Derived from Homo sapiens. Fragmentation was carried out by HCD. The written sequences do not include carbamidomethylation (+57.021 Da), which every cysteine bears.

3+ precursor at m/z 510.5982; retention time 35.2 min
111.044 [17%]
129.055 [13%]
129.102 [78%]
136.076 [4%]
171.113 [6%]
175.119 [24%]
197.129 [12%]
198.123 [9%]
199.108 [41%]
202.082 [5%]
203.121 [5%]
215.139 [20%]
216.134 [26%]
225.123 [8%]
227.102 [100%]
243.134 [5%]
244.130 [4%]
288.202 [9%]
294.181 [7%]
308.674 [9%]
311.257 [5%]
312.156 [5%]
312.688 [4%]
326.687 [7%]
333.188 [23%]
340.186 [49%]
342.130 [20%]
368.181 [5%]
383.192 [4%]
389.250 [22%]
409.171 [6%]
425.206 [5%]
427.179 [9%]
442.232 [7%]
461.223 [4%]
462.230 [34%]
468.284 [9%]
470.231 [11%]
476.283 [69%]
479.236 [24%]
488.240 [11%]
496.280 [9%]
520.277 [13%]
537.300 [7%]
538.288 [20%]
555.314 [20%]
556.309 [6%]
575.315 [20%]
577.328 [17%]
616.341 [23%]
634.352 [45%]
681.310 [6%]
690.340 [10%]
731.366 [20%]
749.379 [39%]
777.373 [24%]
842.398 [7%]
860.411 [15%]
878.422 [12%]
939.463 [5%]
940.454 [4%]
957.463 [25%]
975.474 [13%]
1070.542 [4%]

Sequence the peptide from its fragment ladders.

Precursor m/z 510.5982 at 3+ works out to 1528.773 Da neutral mass.

Beginning at water plus a proton (19.018), read the y ions from the C-terminus:
y1 175.119: +156.101 = R
y2 288.202: +113.083 = L/I
y3 389.250: +101.048 = T
y4 476.283: +87.033 = S
y5 577.328: +101.045 = T
y6 634.352: +57.024 = G
y7 749.379: +115.027 = D
y8 878.422: +129.043 = perhaps E
y9 975.474: +97.052 = P
From the last y ion to the intact peptide (MH+): 554.31 = residues not identified by this step

Beginning at a proton (1.007), read the b ions from the N-terminus:
b2 216.134: +215.127 = tentatively K + S, order unknown
b4 442.232: +226.098 = tentatively E + P, order unknown
b5 555.314: +113.082 = L/I

Sequence with mass gaps: [215.127][226.098]LP[129.043]DGTSTLR. Each L may be isoleucine.

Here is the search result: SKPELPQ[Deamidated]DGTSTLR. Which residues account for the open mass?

Gap 215.127 -> SK (215.127)
Gap 226.098 -> PE (226.095)
Gap 129.043 -> Q[Deamidated] (129.043)
Peptide mass: 1528.773 Da (calculated).

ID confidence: fairly confident, 95%
Peaks accounted for: y1+ (175.12); TL-H2O internal (197.13); b2-H2O+ (198.12); b2-NH3+ (199.11); TL internal (215.14); b2+ (216.13); EL-H2O internal (225.12); PE internal (227.10); EL internal (243.13); y2+ (288.20); y6-H2O++ (308.67); b6++ (326.69); PEL internal (340.19); PQ[Deamidated]D internal (342.13); y3+ (389.25); b4-NH3+ (425.21); b4+ (442.23); KPEL internal (468.28); y4+ (476.28); y9-H2O++ (479.24); y9++ (488.24); b5-H2O+ (537.30); b5-NH3+ (538.29); b5+ (555.31); y5+ (577.33); y6-H2O+ (616.34); y6+ (634.35); PELPQ[Deamidated]D internal (681.31); y7-H2O+ (731.37); y7+ (749.38); y8-H2O+ (860.41); y8+ (878.42); y9-H2O+ (957.46); y9+ (975.47); y10-H2O+ (1070.54)